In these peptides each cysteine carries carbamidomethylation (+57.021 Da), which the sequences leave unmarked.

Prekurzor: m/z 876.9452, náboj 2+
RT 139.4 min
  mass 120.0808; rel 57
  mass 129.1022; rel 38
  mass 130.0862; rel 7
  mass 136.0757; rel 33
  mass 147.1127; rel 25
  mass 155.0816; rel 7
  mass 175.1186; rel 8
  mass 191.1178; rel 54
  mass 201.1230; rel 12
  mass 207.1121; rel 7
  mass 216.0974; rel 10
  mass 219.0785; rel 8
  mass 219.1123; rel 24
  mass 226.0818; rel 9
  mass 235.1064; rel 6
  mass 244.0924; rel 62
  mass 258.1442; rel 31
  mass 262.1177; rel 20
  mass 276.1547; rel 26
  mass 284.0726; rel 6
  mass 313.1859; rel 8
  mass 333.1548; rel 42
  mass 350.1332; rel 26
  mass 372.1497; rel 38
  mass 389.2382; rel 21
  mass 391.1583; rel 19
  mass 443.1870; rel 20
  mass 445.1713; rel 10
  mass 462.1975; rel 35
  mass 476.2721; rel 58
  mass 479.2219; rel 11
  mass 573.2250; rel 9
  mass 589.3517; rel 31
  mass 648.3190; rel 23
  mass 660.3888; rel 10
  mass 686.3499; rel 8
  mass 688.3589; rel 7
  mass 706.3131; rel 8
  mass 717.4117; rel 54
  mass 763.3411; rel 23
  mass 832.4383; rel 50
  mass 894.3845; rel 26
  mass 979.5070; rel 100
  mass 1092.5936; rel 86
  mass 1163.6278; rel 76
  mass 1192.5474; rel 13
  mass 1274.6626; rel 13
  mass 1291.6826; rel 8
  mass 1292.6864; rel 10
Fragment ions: 147.1127 y1 +K, 276.1547 y2 +E, 389.2382 y3 +L, 476.2721 y4 +S, 589.3517 y5 +L, 660.3888 y6 +A, 717.4117 y7 +G, 832.4383 y8 +D, 979.5070 y9 +F, 1092.5936 y10 +L, 1163.6278 y11 +A, 1291.6826 y12 +Q, 219.1123 b2 +AF, 333.1548 b3 +N, 462.1975 b4 +E, 129.1022 y1-H2O, 130.0862 y1-NH3, 258.1442 y2-H2O, 1274.6626 y12-NH3, 445.1713 b4-NH3, 573.2250 b5-NH3, 191.1178 a2, 201.1230 internal-LS, 216.0974 internal-NE-CO, 226.0818 internal-NE-H2O, 244.0924 internal-NE, 262.1177 internal-FN, 313.1859 internal-QAL, 372.1497 internal-NEQ, 391.1583 internal-FNE, 443.1870 internal-NEQA, 120.0808 Imm-F, 1292.6864 y12 isotope
Leading candidate: AFNEQALFDGALSLEK (confidence 0.99)
PTMs: none
Monoisotopic mass: 1751.8730 Da
Backbone bonds with an ion: 14 of 15
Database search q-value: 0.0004
Order not fixed by the main ion series: A1-F2

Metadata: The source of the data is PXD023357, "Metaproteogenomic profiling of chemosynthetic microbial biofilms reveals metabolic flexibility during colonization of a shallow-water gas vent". Sample details: organism: microbial mat metagenome (Epsilon- and Gammaproteobacteria); material: filamentous microbial biofilm; setting: shallow-water marine gas vent, about 3 m depth; extract: total protein, Laemmli buffer and urea, in-gel trypsin digest; method: label-free nanoLC-MS/MS, C18, Q Exactive HF, data-dependent acquisition. Digest: trypsin.